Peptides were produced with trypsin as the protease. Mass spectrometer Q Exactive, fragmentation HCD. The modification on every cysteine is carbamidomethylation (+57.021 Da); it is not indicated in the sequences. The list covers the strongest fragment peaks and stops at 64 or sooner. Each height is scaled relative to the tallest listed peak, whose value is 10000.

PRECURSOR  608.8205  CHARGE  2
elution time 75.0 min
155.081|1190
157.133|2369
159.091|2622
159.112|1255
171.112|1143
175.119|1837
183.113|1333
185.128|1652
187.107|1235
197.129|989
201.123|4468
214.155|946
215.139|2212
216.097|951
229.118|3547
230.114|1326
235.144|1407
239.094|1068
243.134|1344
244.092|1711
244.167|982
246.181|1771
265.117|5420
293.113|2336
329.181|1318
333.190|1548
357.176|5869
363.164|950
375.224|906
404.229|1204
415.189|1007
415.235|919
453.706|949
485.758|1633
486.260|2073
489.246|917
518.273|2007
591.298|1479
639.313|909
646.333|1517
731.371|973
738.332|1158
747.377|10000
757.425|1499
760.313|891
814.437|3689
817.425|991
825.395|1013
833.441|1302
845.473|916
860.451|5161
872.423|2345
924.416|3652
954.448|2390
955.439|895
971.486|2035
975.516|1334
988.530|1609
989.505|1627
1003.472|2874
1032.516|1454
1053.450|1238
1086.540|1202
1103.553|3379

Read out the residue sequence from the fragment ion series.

The precursor ion (m/z 608.8205, charge 2+) has a neutral mass of 1215.626 Da.

y fragments, read from the C-terminus, starting with one water and one proton (19.018):
y2 333.190: +314.172 = maybe K + W; order not shown
y3 404.229: +71.039 = A
y4 518.273: +114.044 = N
y5 646.333: +128.060 = Q
y6 747.377: +101.044 = T
y7 860.451: +113.074 = L/I
y9 1103.553: +243.102 = maybe D + K, or D + Q, or E + N, or G + W; order not shown
Gap between the last y ion and the whole peptide (MH+): 113.08 = L/I

b ladder, starting at 1.007 for a proton, read from the N-terminus:
b2 229.118: +228.111 = maybe D + L/I, or E + V, or M + P; order not shown
b3 357.176: +128.058 = Q

Between the cleavages of b 229.118 and y 1103.553, by the precursor mass: 115.03 = D

Combined: LDQLTQNA<314.172>. These steps give only the mass of each gap. L stands for leucine or isoleucine, which have the same mass.

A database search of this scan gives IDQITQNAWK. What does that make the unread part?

WK weighs 314.174, for the gap of 314.172.
Total: 1215.625 Da calculated, 1215.626 Da from the precursor.

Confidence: almost certain, 99%
Fragment matches: 747.377 = y6, 357.176 = b3, 860.451 = y7, 201.123 = a2, 229.118 = b2, 1103.553 = y9, 159.091 = Imm-W, 215.139 = internal IT, 486.260 = y8-NH3²⁺, 971.486 = y8-NH3, 518.273 = y4, 244.092 = internal DQ, 485.758 = y8-H2O²⁺, 988.530 = y8, 333.190 = y2, 646.333 = y5, 230.114 = internal TQ, 329.181 = a3, 404.229 = y3, 1086.540 = y9-NH3, 197.129 = internal IT-H2O, 216.097 = internal DQ-CO